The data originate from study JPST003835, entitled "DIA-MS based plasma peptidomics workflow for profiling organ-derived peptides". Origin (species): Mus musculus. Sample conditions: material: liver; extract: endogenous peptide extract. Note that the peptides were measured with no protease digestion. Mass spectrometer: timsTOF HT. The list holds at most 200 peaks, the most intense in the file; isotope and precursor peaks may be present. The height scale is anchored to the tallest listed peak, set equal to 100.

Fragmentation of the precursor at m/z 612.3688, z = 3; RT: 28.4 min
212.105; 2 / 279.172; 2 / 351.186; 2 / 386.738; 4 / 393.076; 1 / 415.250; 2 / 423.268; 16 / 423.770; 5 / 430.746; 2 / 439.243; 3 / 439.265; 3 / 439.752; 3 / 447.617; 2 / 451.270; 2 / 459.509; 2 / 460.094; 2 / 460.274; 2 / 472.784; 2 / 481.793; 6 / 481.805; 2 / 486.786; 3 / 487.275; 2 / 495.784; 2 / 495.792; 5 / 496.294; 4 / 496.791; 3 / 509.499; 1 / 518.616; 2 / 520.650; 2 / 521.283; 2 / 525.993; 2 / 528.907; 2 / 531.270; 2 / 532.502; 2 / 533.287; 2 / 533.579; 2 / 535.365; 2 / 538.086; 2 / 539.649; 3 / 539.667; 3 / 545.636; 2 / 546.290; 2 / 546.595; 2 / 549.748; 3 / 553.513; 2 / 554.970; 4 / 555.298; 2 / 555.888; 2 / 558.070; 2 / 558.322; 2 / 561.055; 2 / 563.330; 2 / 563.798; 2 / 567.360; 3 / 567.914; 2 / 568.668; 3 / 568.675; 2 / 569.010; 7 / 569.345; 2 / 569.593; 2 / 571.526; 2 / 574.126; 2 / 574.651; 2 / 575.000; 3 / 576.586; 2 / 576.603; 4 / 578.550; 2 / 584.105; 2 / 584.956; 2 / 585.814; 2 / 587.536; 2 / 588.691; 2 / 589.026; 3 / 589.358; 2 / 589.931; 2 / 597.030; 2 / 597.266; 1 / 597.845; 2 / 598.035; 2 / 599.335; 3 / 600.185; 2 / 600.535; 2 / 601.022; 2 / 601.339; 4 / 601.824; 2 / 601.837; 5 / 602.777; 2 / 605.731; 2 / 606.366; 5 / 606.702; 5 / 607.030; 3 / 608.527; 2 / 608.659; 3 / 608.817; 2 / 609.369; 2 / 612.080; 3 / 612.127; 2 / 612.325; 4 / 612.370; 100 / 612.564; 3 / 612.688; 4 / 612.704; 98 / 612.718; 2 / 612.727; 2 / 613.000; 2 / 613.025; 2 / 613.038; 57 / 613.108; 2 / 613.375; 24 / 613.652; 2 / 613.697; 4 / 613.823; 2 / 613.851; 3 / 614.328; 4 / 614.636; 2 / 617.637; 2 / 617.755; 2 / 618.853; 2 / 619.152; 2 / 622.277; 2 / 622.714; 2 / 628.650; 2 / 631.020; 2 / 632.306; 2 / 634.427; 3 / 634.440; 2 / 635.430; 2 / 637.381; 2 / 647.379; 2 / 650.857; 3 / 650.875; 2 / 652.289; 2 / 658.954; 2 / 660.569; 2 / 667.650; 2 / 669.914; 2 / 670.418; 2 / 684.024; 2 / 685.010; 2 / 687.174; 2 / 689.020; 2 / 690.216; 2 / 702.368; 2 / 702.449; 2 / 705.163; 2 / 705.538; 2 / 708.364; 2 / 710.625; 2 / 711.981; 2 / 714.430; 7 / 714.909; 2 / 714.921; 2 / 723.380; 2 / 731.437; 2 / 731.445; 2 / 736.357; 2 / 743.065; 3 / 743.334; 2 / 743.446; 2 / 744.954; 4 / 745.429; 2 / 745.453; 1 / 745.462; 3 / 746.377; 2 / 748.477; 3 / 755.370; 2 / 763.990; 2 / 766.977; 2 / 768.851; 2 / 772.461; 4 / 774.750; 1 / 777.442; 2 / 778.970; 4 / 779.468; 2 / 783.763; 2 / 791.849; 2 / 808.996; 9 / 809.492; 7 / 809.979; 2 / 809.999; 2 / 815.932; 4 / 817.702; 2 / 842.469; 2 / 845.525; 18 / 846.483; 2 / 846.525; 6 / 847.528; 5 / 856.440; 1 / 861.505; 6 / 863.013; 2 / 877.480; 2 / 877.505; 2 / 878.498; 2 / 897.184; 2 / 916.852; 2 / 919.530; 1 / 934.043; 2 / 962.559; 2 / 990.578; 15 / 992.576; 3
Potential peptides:
1) AFKSRISSLPNVKKFL, 99%
Precursor error: +0.9 ppm; Matched intensity: 48%; Cleavages seen: 10 of 15; Precursor neutral mass: 1834.085 Da
Identified fragments: 279.17 is y(2), 423.27 is y(7)++, 423.77 is y(7)++ isotope, 439.24 is b(8)++, 439.27 is int. PNVK, 486.79 is b(9)-H2O++, 487.28 is b(9)-NH3++, 495.79 is b(9)++, 496.29 is b(9)++ isotope, 535.37 is y(4), 539.67 is y(14)+++, 558.32 is y(10)-NH3++, 567.36 is int. PNVKK, 588.69 is y(15)+++, 589.03 is y(15)+++ isotope, 589.36 is y(15)+++ 2nd isotope, 601.34 is b(11)++, 601.84 is b(11)++ isotope, 606.37 is prec-H2O+++, 606.70 is prec-H2O+++ isotope, 612.37 is prec+++, 612.70 is prec+++ isotope, 634.43 is y(5), 635.43 is y(5) isotope, 650.88 is b(12)++, 714.43 is int. PNVKKF, 714.92 is b(13)++, 731.45 is y(6)-NH3, 744.95 is y(13)++, 745.45 is y(13)++ isotope, 745.46 is y(13)++ isotope, 748.48 is y(6), 772.46 is b(7)-H2O, 778.97 is b(14)++, 779.47 is b(14)++ isotope, 809.00 is y(14)++, 809.49 is y(14)++ isotope, 810.00 is y(14)++ 2nd isotope, 845.53 is y(7), 846.53 is y(7) isotope, 847.53 is y(7) 2nd isotope, 877.48 is b(8), 990.58 is b(9)